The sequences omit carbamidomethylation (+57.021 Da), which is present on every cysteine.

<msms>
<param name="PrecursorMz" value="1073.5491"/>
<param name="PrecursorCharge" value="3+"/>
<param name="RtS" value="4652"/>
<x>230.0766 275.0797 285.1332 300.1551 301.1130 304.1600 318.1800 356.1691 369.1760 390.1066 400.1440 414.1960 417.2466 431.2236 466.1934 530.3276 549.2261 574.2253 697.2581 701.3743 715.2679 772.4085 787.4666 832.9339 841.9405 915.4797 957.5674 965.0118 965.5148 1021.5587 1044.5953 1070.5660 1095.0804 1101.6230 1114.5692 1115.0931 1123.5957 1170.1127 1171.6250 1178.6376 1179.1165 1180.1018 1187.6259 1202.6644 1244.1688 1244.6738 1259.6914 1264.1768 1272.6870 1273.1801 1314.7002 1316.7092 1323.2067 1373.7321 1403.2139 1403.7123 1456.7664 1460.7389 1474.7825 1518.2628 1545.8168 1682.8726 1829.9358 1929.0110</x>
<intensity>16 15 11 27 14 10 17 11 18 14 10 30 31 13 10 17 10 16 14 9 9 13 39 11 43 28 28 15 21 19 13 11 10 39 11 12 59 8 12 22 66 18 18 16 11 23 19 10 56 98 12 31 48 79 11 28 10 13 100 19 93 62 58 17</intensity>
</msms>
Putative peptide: LADNCTGLQGFLVFHATGGGTGSGLGSLLLER (prob. 99%)
PTMs: only the fixed ones
Elemental formula: C140H224N40O45S
Mass error: +2.0 ppm
Bond coverage: 25 of 31
Observed mass: 3217.625 Da
Fragment assignments: 304.16 y2, 417.25 y3, 530.33 y4, 787.47 y7, 957.57 y9, 1044.60 y10, 1101.62 y11, 1202.66 y12, 1259.69 y13, 1316.71 y14, 1373.73 y15, 1474.78 y16, 1545.82 y17, 1682.87 y18, 841.94 y18++, 1829.94 y19, 915.48 y19++, 1929.01 y20, 965.01 y20++, 1021.56 y21++, 1095.08 y22++, 1123.60 y23++, 1187.63 y24++, 1244.17 y25++, 1272.69 y26++, 1323.21 y27++, 1403.21 y28++, 300.16 b3, 414.20 b4, 574.23 b5, 1456.77 y16-H2O, 832.93 y18-H2O++, 1115.09 y23-NH3++, 1179.12 y24-NH3++, 1264.18 y26-NH3++, 1314.70 y27-NH3++, 715.27 b7-NH3, 230.08 internal DN, 275.08 internal NC, 285.13 internal FH, 301.11 internal ADN, 318.18 internal GFL, 356.17 internal FHA, 390.11 internal DNC, 965.51 y20++ isotope, 1244.67 y25++ isotope, 1273.18 y26++ isotope, 1403.71 y28++ isotope

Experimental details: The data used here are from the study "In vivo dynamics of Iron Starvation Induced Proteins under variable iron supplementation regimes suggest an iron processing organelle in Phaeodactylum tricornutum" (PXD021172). The biological material was derived from Phaeodactylum tricornutum. Experimental condition: material: cells. Protease: trypsin. For these measurements the instrument was Q Exactive Plus.